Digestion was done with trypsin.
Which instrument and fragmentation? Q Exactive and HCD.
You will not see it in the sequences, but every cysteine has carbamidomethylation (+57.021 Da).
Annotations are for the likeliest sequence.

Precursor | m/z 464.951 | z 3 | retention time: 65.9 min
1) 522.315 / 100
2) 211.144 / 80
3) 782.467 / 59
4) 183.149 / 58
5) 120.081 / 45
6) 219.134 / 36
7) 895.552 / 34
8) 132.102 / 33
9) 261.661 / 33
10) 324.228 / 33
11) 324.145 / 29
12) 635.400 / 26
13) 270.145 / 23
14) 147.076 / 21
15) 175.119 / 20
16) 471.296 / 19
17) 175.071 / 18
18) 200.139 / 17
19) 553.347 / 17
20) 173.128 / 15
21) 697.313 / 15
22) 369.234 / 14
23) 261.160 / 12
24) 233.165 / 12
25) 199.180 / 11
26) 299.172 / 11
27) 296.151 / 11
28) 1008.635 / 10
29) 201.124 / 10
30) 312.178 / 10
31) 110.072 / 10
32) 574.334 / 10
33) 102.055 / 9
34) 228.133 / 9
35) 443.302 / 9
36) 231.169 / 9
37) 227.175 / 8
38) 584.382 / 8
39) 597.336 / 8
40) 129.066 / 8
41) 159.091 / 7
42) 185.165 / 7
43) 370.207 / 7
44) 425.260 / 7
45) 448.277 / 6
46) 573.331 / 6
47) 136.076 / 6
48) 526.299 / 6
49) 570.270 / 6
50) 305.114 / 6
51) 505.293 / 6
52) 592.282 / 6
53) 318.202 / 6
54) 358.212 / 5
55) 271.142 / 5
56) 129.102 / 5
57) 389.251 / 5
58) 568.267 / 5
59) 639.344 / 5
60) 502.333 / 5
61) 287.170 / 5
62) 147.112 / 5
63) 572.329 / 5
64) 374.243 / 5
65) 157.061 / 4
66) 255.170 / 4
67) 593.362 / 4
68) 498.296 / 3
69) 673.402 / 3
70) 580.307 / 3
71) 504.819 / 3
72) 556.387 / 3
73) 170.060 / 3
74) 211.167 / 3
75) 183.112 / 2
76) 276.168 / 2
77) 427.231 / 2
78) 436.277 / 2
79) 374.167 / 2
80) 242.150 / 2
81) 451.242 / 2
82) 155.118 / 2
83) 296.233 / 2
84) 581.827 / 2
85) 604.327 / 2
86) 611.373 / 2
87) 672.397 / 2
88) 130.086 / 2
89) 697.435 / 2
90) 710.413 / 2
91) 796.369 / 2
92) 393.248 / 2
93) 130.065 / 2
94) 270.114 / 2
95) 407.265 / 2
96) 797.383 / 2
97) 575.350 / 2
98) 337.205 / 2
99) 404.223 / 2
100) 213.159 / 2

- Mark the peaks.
  y1 +R 175.119
y2 +H 312.178
y3 +L 425.260
y4 +P 522.315
y4^2 261.661
y5 +L 635.400
y5^2 318.202
y6 +F 782.467
y7 +I 895.552
y7^2 448.277
y8 +L 1008.635
y8^2 504.819
y9^2 +P 553.347
y9^3 369.234
b2 +SS 175.071
b5 +LPL 498.296
b6 +I 611.373
y4-17 505.293
b2-18 157.061
b3-18 270.145
b6-18 593.362
a2 147.076
internal SL-28 173.128
internal SL-18 183.112
internal LP-28 183.149
internal LI-28 199.180
internal SL 201.124
internal LP 211.144
internal LI 227.175
internal IF-28 233.165
internal IF 261.160
internal LPL 324.228
internal FLP 358.212
internal LIF 374.243
internal PLIF 471.296
internal PLIFL 584.382
Imm-H 110.072
Imm-F 120.081

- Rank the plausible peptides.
  * SSLPLIFLPLHR (0.99)